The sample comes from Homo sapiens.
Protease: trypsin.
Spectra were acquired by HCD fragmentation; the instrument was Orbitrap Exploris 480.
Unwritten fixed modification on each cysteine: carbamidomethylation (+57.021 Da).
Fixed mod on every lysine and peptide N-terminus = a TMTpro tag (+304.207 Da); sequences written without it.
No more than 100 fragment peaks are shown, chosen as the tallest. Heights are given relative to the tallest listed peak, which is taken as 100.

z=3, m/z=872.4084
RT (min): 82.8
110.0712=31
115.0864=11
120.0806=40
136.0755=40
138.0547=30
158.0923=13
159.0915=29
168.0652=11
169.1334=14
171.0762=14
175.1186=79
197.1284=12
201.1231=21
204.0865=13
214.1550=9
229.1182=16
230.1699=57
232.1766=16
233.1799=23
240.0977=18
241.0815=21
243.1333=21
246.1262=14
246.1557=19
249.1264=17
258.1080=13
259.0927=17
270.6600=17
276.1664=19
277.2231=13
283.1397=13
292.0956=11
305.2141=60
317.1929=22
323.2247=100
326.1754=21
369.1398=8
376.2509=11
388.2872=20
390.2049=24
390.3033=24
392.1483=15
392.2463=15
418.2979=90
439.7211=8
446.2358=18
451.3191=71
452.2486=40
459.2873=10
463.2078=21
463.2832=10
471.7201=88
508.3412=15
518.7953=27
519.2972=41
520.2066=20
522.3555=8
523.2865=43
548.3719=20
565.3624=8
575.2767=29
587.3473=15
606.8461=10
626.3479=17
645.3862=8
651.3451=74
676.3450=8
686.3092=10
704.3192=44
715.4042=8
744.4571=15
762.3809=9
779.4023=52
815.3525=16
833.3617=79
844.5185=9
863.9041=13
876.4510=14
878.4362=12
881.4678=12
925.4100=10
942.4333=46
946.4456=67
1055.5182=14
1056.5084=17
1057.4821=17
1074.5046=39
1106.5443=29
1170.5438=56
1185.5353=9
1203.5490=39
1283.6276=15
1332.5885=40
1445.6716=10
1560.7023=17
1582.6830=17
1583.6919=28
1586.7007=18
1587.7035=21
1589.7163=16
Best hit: M[+15.9949]AQQM[+31.9898]LDLEEQLEEEEAAR (strong, 90%)
Formula: C100[13C]7H176N26[15N]2O43S2 | Precursor mass error: -1.1 ppm | Share of listed intensity explained: 43% | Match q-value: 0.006 | Protein's organism: Homo sapiens
Marked peaks:
| m/z | ion |
|---|---|
| 175.1186 | y1 |
| 833.3617 | y7 |
| 651.3451 | b3 |
| 946.4456 | y8 |
| 305.2141 | whole tag |
| 1170.5438 | b7 |
| 779.4023 | b4 |
| 942.4333 | b5 |
| 704.3192 | y6 |
| 523.2865 | b2 |
| 1332.5885 | y11 |
| 452.2486 | b1 |
| 1074.5046 | y9 |
| 1203.5490 | y10 |
| 575.2767 | y5 |
| 1106.5443 | b7-CH4SO |
| 317.1929 | y3 |
| 520.2066 | internal QM[+31.9898]LD |
| 246.1557 | y2 |
| 446.2358 | y4 |
| 1057.4821 | y9-NH3 |
| 1560.7023 | y13 |
| 815.3525 | y7-H2O |
| 587.3473 | b3-CH4SO |
| 1283.6276 | b8 |
| 392.1483 | internal M[+31.9898]LD |
| 1055.5182 | b6 |
| 158.0923 | y1-NH3 |
| 878.4362 | b5-CH4SO |
| 925.4100 | b5-NH3 |
| 686.3092 | y6-H2O |
| 459.2873 | b2-CH4SO |
| 1445.6716 | y12 |
| 762.3809 | b4-NH3 |
| 1185.5353 | y10-H2O |
| 715.4042 | b4-CH4SO |